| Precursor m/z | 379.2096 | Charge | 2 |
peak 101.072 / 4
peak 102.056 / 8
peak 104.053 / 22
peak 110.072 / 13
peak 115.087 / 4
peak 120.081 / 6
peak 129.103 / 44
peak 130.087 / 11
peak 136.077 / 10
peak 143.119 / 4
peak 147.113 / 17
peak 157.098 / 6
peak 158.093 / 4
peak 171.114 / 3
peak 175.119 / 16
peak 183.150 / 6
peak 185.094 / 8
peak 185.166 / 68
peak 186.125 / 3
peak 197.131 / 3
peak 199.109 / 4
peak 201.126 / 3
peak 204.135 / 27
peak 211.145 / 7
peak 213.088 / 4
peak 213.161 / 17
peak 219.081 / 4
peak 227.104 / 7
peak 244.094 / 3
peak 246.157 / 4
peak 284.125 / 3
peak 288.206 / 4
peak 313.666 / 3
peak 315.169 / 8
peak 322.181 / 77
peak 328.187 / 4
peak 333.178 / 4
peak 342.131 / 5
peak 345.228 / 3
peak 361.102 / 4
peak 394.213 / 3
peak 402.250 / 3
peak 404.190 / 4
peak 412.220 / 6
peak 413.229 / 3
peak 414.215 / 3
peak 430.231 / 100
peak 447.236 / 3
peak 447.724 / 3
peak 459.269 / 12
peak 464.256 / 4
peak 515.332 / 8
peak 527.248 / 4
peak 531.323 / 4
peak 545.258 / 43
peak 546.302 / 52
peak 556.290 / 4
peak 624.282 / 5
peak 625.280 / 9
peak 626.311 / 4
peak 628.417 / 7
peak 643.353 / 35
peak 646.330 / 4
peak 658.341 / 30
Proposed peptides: {"VLDPEGK": "almost certain"}
Modifications: none
Elemental formula: C33H56N8O12
Calculated mass: 756.4018 Da
Share of listed intensity explained: 53%
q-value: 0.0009
Stretches of unproven order: none
Marked peaks:
102.056,E immonium
129.103,y1-H2O+
130.087,y1-NH3+
147.113,y1+
185.094,int(DP-CO)
185.166,a2+
186.125,y2-H2O+
199.109,int(PE-CO)
204.135,y2+
213.088,int(DP)
213.161,b2+
227.104,int(PE)
284.125,int(PEG)
315.169,y3-H2O+
328.187,b3+
333.178,y3+
342.131,int(DPE)
412.220,y4-H2O+
430.231,y4+
527.248,y5-H2O+
545.258,y5+
658.341,y6+
Likely also present: LPSNVAR, charge 2, m/z 378.72; its peaks: y1+ 175.119, b2+ 211.145, y2+ 246.157, y3+ 345.228, y4+ 459.269, y5+ 546.302, y6+ 643.353

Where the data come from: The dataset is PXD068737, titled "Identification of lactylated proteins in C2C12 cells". The biological source of the sample is Mus musculus. Sample conditions: strain: C2C12; material: cells; treatment: lactate; dose: 50 mM; extract: anti-lactyl-lysine immunoprecipitation. The digesting enzyme was trypsin. MS2 spectra: HCD, acquired on Orbitrap Exploris 480.